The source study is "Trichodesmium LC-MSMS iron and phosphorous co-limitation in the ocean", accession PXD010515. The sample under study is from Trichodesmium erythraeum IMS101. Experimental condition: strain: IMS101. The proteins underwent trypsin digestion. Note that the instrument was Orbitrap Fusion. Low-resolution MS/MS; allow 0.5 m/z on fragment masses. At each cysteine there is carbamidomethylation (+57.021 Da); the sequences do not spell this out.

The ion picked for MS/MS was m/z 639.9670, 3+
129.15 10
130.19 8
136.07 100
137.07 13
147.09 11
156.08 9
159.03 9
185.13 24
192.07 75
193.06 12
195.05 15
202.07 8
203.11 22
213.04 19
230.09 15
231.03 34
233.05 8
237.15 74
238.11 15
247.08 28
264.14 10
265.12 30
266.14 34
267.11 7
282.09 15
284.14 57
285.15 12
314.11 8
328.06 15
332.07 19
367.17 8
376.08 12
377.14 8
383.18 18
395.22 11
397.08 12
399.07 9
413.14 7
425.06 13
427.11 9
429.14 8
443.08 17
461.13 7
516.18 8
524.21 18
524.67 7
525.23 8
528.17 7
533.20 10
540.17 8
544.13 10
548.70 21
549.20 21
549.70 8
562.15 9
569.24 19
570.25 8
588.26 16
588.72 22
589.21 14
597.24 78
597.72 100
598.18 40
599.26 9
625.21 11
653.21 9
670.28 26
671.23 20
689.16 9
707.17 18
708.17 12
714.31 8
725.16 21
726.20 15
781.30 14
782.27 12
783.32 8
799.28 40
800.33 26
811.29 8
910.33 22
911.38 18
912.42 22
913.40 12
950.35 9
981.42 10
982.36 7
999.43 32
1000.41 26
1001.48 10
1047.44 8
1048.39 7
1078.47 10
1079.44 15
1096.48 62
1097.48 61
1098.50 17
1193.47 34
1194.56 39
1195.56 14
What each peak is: y1 +K 147.09 | y2 +H 284.14 | y3 +V 383.18 | y3^2 192.07 | y4 +W 569.24 | y5 +T 670.28 | y6 +E 799.28 | y7 +I 912.42 | y8 +S 999.43 | y9 +P 1096.48 | y9^2 548.70 | y10 +P 1193.47 | y10^2 597.72 | b2 +YT 265.12 | b6 725.16 | b11^2 625.21 | y2-18 266.14 | y6-18 781.30 | y9-17 1079.44 | b3-18 376.08 | b6-18 707.17 | a2 237.15 | imm. Y 136.07 | imm. W 159.03 | y4 iso1 570.25 | y6 iso1 800.33 | y7 iso1 913.40 | y8 iso1 1000.41
Match: YTETDDPPSIETWVHK
Chance of being right: 0.99
Error: -0.0 ppm
Cleavages seen: 11 of 15
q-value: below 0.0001
Source protein: Diaminopimelate decarboxylase (lysA, Q112C4)
Organism: Trichodesmium erythraeum
Order taken from the database: Y1-T2, E3-D6